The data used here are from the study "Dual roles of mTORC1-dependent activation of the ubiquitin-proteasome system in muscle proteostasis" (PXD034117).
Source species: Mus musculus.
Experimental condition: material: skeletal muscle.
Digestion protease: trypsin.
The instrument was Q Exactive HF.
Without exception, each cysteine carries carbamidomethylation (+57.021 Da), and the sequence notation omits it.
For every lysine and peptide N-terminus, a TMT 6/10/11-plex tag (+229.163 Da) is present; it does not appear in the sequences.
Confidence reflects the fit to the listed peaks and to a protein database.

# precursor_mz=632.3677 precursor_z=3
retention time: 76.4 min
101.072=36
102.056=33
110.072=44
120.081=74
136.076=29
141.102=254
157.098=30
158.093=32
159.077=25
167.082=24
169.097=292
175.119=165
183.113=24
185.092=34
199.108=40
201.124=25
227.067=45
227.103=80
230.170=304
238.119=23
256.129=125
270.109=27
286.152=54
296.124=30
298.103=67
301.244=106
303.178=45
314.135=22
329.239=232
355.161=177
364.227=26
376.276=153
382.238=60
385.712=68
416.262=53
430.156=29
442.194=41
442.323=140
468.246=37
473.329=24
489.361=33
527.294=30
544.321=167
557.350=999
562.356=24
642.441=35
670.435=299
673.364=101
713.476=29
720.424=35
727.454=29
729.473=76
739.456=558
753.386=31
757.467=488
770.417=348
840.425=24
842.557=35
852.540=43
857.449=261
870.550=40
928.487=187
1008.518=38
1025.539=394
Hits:
1. VLDISIPASPEQIQR (confidence 99%)
Theoretical neutral mass: 1894.0727 Da | Precursor mass error: +4.5 ppm | Share of listed intensity explained: 90% | Bond coverage: 14 of 14 | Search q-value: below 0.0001 | Organism: Mus musculus | Order taken from the database: none
Interpreted peaks: {"y1": 175.119, "y2": 303.178, "y3": 416.262, "y4": 544.321, "y5": 673.364, "y6": 770.417, "y6^2": 385.712, "y7": 857.449, "y8": 928.487, "y9": 1025.539, "b1": 329.239, "b2": 442.323, "b3": 557.350, "b4": 670.435, "b5": 757.467, "b6": 870.550, "y1-NH3": 158.093, "y2-NH3": 286.152, "y4-NH3": 527.294, "y6-NH3": 753.386, "y7-NH3": 840.425, "y9-NH3": 1008.518, "b5-H2O": 739.456, "b6-H2O": 852.540, "a1": 301.244, "a4": 642.441, "a5": 729.473, "a6": 842.557, "int PA-CO": 141.102, "int SP-CO": 157.098, "int AS": 159.077, "int SP-H2O": 167.082, "int PA": 169.097, "int IS-H2O": 183.113, "int SP": 185.092, "int PE-CO": 199.108, "int IS": 201.124, "int PE": 227.103, "int PAS-H2O": 238.119, "int PAS": 256.129, "int SPE-H2O": 296.124, "int SPE": 314.135, "int PEQ": 355.161, "int SPEQ": 442.194, "int PEQI": 468.246, "imm Q": 101.072, "imm E": 102.056, "intact tag": 230.170}